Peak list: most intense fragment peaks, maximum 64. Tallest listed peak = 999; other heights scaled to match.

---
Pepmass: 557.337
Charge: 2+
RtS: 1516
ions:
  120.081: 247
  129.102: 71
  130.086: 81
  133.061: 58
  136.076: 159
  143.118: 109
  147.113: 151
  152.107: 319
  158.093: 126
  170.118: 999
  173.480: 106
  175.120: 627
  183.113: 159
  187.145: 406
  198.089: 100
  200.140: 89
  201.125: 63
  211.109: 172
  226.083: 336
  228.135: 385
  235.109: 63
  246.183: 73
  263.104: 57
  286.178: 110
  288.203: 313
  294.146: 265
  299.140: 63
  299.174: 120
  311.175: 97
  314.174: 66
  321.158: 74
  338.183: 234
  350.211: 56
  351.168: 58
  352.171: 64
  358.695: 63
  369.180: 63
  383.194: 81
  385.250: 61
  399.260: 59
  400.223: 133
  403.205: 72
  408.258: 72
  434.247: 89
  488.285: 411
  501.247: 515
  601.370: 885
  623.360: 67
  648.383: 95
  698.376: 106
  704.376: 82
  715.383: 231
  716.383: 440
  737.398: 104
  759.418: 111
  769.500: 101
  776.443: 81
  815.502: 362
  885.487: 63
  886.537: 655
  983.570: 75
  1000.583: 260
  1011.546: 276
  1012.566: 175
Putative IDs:
#1 LNAK[+86.0368]LAELR - 90%
Modified residues: hydroxyisobutyrylation on K4 | Intensity explained: 39% | Bond coverage: 7 of 8 | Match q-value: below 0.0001 | From protein: S-adenosylmethionine synthase isoform type-2 (Mat2a, Q3THS6) | Location: 160-168 | Protein's organism: Mus musculus
Fragment ions:
y(1)-NH3: 158.09
y(1): 175.12
a(2): 200.14
b(2)-NH3: 211.11
b(2): 228.14
y(2): 288.20
b(3): 299.17
LAE internal: 314.17
AK[+86.0368]L internal: 399.26
y(3)-NH3: 400.22
y(6) 2+: 408.26
y(4): 488.29
y(5): 601.37
y(6): 815.50
y(7): 886.54
y(8): 1000.58

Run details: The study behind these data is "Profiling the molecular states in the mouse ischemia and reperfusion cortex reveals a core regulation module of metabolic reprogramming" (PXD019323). Species of origin: Mus musculus. Protease used: trypsin. The fragmentation method was HCD, and the measurements were made on Q Exactive Plus.